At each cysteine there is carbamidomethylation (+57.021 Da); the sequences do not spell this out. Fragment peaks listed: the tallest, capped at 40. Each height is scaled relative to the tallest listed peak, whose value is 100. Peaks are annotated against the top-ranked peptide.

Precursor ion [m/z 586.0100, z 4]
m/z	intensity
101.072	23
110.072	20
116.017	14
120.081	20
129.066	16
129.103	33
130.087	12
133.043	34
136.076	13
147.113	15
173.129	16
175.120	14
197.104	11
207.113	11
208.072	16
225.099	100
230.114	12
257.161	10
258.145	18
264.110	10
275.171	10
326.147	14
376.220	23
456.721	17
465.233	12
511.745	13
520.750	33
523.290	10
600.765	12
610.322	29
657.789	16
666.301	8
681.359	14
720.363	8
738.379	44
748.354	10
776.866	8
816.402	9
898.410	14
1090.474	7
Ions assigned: y1 at 147.113, y2 at 275.171, y3 at 376.220, y4 at 523.290, y5 at 610.322, y6 at 681.359, y7 at 738.379, y8 at 898.410, b2 at 225.099, b3 at 326.147, b8^2 at 456.721, b9^2 at 520.750, b10^2 at 600.765, b11^2 at 657.789, y1-H2O at 129.103, y1-NH3 at 130.087, y2-H2O at 257.161, y2-NH3 at 258.145, y7-H2O at 720.363, b9-H2O^2 at 511.745, a2 at 197.104, internal GA at 129.066, internal TQ at 230.114, immonium Q at 101.072, immonium H at 110.072, immonium F at 120.081, immonium C(cam) at 133.043
Peptide candidates:
  SHTGERPFQCNQCGASFTQK at M+1: 0.65
  SHTGERPFQCNQ(+0.98)CGASFTQK: 0.15
  SHTGERPFQCN(+0.98)QCGASFTQK: 0.05

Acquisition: Sample species: Homo sapiens. Experimental condition: material: peripheral blood mononuclear cells; treatment: inflammatory stimulation plus dexamethasone; extract: nuclear proteins; method: Q Exactive LC-MS/MS. The digestion used trypsin. Fragmentation used: HCD.